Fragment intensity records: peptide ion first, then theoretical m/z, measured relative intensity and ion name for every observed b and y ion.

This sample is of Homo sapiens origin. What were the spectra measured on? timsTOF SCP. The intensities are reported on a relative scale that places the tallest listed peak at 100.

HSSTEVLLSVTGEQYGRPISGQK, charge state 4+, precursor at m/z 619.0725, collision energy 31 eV
542.221	60	b5
629.362	57	y6
641.289	61	b6
660.339	100	y12++
754.373	45	b7
803.913	65	y15++
860.455	93	y16++

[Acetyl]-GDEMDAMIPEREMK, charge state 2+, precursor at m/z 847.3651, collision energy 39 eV
344.109	96	b3
475.149	43	b4
590.176	56	b5
661.213	69	b6
789.392	73	y6
792.254	100	b7
902.476	68	y7
1033.517	50	y8
1104.554	46	y9

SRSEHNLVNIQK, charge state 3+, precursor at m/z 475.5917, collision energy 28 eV
275.171	91	y2
356.162	100	b6++
412.704	99	b7++
460.215	98	b4
462.238	72	b8++
519.260	98	b9++
597.274	96	b5
601.367	53	y5
711.317	85	b6
714.451	57	y6
828.494	50	y7
923.469	78	b8

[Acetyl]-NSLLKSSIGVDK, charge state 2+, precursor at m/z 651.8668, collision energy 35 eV
244.093	59	b2
357.177	100	b3
470.261	64	b4
598.356	18	b5
705.378	50	y7
833.473	43	y8
946.557	40	y9
1156.621	19	b11

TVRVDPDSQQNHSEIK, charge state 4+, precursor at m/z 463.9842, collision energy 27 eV
357.224	20	b3
392.203	59	b7++
456.293	40	b4
476.271	11	y4
535.765	51	y9++
571.320	100	b5
593.278	40	y10++
613.330	25	y5
641.805	41	y11++
668.373	21	b6
727.373	42	y6
783.400	36	b7
855.432	48	y7
1070.522	13	y9

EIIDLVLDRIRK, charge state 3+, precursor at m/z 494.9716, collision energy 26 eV
286.703	30	y4++
303.214	22	y2
344.217	54	y5++
400.759	45	y6++
450.293	39	y7++
471.245	23	b4
506.835	41	y8++
564.348	88	y9++
620.890	100	y10++
677.432	24	y11++
687.426	25	y5

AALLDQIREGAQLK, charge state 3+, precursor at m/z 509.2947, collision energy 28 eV
256.166	39	b3
388.255	33	y3
579.317	95	y10++
635.859	100	y11++
692.401	47	y12++
727.920	57	y13++
801.458	21	y7

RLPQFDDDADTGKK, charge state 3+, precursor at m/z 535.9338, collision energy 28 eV
270.192	42	b2
275.208	25	y2
433.277	78	y4
482.715	20	y9++
495.304	100	b4
548.304	27	y5
619.341	28	y6
642.372	22	b5
725.346	28	y13++
734.368	69	y7
757.399	7	b6
849.395	44	y8
872.426	26	b7
964.422	22	y9
987.453	4	b8

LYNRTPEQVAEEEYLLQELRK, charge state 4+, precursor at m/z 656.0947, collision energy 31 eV
393.745	100	y6++
416.298	49	y3
437.725	64	b7++
501.754	54	b8++
545.341	53	y4
547.299	69	b4
551.288	67	b9++
596.340	83	y9++
648.346	28	b5
660.862	71	y10++
673.399	32	y5
725.383	47	y11++
760.901	58	y12++
780.370	61	b13++
786.483	37	y6
810.436	50	y13++
861.902	68	b14++
874.442	31	b7
874.465	66	y14++
899.567	44	y7
1002.500	18	b8
1038.036	99	y17++
1062.631	47	y8
1172.606	21	b10

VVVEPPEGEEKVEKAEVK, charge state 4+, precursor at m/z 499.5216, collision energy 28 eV
246.181	55	y2
298.213	59	b3
352.203	73	y6++
375.224	33	y3
401.737	19	y7++
427.255	50	b4
446.261	45	y4
465.785	100	y8++
530.306	50	y9++
574.356	31	y5
597.306	76	b11++
623.338	60	y11++
687.859	76	y12++
703.398	30	y6
736.386	42	y13++
784.912	52	y14++
802.467	39	y7
849.433	64	y15++

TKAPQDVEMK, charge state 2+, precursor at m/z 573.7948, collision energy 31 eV
230.150	91	b2
278.153	68	y2
301.187	100	b3
506.264	57	y4
621.291	16	y5
641.325	53	b6
740.394	16	b7
846.403	47	y7
869.436	39	b8
917.440	89	y8

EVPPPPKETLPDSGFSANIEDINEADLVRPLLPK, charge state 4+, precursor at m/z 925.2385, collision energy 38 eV
244.166	72	y2
326.171	48	b3
468.324	92	y8++
544.803	45	b10++
567.386	56	y5
682.898	27	y12++
839.920	47	b16++
861.475	61	y15++
875.438	7	b17++
918.017	96	y16++
975.039	49	y17++
975.515	50	b9
989.002	100	b19++
1054.073	91	y19++
1088.599	45	b10